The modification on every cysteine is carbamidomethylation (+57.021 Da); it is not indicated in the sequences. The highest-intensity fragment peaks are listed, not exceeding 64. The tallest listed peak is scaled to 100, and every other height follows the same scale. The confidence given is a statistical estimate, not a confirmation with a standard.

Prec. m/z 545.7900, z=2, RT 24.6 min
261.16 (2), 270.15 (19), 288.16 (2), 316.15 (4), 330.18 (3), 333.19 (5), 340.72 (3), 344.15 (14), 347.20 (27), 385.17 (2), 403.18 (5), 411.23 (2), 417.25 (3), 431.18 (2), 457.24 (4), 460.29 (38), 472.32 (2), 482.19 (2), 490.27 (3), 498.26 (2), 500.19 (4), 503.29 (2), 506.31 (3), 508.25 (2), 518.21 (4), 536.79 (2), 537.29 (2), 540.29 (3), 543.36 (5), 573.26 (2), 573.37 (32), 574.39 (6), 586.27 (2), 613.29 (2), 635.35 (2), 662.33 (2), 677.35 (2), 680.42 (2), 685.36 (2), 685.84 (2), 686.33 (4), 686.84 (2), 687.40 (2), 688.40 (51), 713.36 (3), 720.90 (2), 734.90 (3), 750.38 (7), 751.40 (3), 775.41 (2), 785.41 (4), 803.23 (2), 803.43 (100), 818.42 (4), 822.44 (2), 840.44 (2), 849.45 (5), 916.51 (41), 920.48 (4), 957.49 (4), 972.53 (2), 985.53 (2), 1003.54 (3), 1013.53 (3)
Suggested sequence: SSLDDLLTAR [high, 99%]
Formula: C45H79N13O18 | Theoretical neutral mass: 1089.5666 Da | Error: -1.1 ppm | Matched intensity: 75% | Bonds covered: 7 of 9 | Measured neutral mass: 1089.565 Da | Order not fixed by the main ion series: T8-R10
Fragment annotation:
  270.15 b3-H2O
  316.15 int SLD
  330.18 y3-NH3
  344.15 int LDD
  347.20 y3
  385.17 b4-H2O
  403.18 b4
  431.18 int SLDD
  460.29 y4
  500.19 b5-H2O
  518.21 b5
  536.79 precursor-H2O^2
  537.29 precursor-H2O^2 isotope
  573.37 y5
  613.29 b6-H2O
  688.40 y6
  785.41 y7-H2O
  803.43 y7
  916.51 y8
  985.53 y9-H2O
  1003.54 y9
Probably mixed in: ELVDEAFLR/2 at m/z 546.29, with y4 506.31, b5 586.27, y5 635.35, y6 750.38, y7 849.45

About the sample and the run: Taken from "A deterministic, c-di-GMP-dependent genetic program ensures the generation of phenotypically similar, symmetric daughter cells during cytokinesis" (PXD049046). The origin of the sample is Myxococcus xanthus. The sample was digested using trypsin. The measurements used Orbitrap Exploris 480 as the mass spectrometer and HCD for fragmentation.